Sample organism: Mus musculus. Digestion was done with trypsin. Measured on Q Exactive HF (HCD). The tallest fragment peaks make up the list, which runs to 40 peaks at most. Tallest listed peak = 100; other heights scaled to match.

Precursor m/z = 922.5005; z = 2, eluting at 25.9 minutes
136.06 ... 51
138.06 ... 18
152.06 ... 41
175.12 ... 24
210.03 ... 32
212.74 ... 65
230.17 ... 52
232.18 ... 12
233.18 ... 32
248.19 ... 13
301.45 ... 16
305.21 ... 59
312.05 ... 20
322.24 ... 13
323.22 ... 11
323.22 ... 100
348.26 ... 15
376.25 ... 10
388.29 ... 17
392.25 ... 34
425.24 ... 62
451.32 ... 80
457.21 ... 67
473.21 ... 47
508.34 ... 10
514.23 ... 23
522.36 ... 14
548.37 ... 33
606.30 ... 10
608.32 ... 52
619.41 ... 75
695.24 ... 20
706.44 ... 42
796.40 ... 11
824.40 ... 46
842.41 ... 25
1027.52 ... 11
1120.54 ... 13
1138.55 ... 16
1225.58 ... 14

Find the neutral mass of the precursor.
Taking the proton mass 1.00728 off the m/z and then multiplying by 2 gives 1842.986 Da.

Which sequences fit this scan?
[TMTpro]-STDSEVSQSPAK[TMTpro] - 99%

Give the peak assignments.
451.32 is y1, 522.36 is y2, 619.41 is y3, 706.44 is y4, 392.25 is b1, 608.32 is b3, 824.40 is b5, 1138.55 is b8, 1225.58 is b9, 1120.54 is b8-H2O, 796.40 is a5, 305.21 is tag ion

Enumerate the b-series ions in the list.
b1, b3, b5, b8 and b9.

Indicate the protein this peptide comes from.
CCR4-NOT transcription complex subunit 3 (Cnot3, Q8K0V4), residues 291 to 302.

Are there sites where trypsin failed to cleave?
None were missed.